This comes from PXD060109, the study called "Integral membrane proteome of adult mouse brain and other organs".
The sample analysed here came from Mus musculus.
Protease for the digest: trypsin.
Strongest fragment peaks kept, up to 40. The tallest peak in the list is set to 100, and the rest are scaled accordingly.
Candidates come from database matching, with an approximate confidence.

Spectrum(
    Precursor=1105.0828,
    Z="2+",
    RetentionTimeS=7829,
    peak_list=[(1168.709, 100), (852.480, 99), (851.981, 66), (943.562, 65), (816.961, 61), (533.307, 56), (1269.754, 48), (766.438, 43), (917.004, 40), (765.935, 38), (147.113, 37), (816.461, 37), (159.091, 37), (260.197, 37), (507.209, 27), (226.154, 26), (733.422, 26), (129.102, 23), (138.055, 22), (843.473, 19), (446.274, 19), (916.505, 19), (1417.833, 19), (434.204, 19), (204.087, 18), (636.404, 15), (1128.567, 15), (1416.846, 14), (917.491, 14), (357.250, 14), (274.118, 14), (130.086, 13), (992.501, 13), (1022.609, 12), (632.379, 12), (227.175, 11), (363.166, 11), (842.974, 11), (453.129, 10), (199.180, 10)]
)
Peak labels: 147.113 is y1 | 260.197 is y2 | 446.274 is y3 | 533.307 is y4 | 632.379 is y5 | 733.422 is y6 | 943.562 is y8 | 1168.709 is y10 | 1269.754 is y11 | 765.935 is y13++ | 816.461 is y14++ | 851.981 is y15++ | 916.505 is y16++ | 227.175 is b2 | 507.209 is b4 | 129.102 is y1-H2O | 130.086 is y1-NH3 | 842.974 is y15-H2O++ | 843.473 is y15-NH3++ | 199.180 is a2 | 226.154 is int(PK) | 274.118 is int(SW) | 363.166 is int(TNF) | 434.204 is int(ATNF) | 453.129 is int(C[Trioxidation]EAT) | 636.404 is int(PKPITV) | 159.091 is imm W | 766.438 is y13++ 13C | 816.961 is y14++ 13C | 852.480 is y15++ 13C | 917.004 is y16++ 13C
Interpretation: LIC[Trioxidation]EATNFTPKPITVSWLK - probable, 90%
Modifications: trioxidation on C3; Monoisotopic mass: 2208.1500 Da; Share of listed intensity explained: 88%; Source protein: Immunoglobulin heavy constant mu (Ighm, P01872); Species: Mus musculus